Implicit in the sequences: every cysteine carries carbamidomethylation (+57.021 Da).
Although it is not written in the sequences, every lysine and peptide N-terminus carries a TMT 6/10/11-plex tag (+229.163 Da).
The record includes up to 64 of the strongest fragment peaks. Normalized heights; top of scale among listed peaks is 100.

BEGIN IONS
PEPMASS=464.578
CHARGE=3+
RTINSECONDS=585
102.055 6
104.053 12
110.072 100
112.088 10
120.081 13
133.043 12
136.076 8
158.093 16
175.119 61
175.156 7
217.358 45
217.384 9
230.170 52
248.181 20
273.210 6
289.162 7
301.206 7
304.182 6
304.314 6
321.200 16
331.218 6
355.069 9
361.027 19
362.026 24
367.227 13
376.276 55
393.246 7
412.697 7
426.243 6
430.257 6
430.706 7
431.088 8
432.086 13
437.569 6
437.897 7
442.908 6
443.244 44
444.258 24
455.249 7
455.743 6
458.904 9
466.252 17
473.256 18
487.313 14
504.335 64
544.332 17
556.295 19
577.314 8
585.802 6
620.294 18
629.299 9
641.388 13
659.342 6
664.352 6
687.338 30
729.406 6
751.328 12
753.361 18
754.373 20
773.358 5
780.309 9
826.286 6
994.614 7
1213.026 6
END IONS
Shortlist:
  ENM[Oxidation]MHQK 0.95
Modifications: oxidation on M3
Elemental formula: C52[13C]8H100N14[15N]2O17S2
Monoisotopic mass: 1390.7103 Da
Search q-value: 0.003
Neutral mass: 1390.712 Da
Order not shown by the fragments: E1-N2
Ions assigned: Imm-E at 102.055, Imm-M at 104.053, Imm-H at 110.072, tag ion at 230.170, y3++ at 321.200, a1+ at 331.218, y1+ at 376.276, parent-CH4SO+++ at 443.244, b2-H2O+ at 455.249, parent-NH3+++ at 458.904, b2+ at 473.256, y2-NH3+ at 487.313, y2+ at 504.335, b3-CH4SO+ at 556.295, b3+ at 620.294, y3+ at 641.388, b4-CH4SO+ at 687.338, b4+ at 751.328

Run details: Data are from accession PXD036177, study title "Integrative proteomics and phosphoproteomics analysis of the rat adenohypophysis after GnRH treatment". The sample originates from Rattus norvegicus. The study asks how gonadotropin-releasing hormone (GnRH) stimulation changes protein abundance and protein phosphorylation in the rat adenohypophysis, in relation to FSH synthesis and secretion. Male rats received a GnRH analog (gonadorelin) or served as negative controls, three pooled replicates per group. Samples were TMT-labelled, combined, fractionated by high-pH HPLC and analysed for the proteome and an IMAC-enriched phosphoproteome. Sample conditions: material: adenohypophysis; multiplexed conditions: negative control and GnRH (gonadorelin) treated. Digestion enzyme: trypsin. The measurements used Q Exactive HF as the mass spectrometer and HCD for fragmentation.